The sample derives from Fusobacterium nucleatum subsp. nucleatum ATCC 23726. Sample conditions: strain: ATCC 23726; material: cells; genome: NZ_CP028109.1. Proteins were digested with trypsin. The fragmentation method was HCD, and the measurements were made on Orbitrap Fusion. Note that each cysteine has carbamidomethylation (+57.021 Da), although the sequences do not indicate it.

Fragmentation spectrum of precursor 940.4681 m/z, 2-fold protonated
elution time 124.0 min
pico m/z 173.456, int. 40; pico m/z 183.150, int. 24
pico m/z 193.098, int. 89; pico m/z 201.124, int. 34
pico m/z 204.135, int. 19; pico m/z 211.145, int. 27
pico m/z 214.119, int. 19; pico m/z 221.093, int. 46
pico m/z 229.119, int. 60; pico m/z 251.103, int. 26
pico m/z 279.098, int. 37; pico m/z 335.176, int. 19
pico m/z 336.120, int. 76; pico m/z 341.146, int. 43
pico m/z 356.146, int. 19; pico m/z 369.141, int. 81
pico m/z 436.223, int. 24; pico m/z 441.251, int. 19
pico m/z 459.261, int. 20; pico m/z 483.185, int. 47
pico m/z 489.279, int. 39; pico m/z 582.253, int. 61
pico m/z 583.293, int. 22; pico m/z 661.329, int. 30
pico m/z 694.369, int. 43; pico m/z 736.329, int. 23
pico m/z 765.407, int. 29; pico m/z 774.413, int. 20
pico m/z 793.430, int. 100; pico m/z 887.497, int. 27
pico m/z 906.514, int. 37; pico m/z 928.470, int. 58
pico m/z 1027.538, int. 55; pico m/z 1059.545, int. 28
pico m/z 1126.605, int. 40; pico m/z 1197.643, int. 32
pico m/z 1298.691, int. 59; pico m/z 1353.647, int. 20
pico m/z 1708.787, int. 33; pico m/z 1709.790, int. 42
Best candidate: DN[-17.0265]GVNVTAVVYAPAFGFR [likely]
Precursor neutral mass: 1878.922 Da
Marked peaks:
a4 341.15
b4 369.14
b5 483.19
b6 582.25
y6 694.37
b8-18 736.33
y7 765.41
y8 928.47
y9 1027.54
y10 1126.61
y11 1197.64
y12 1298.69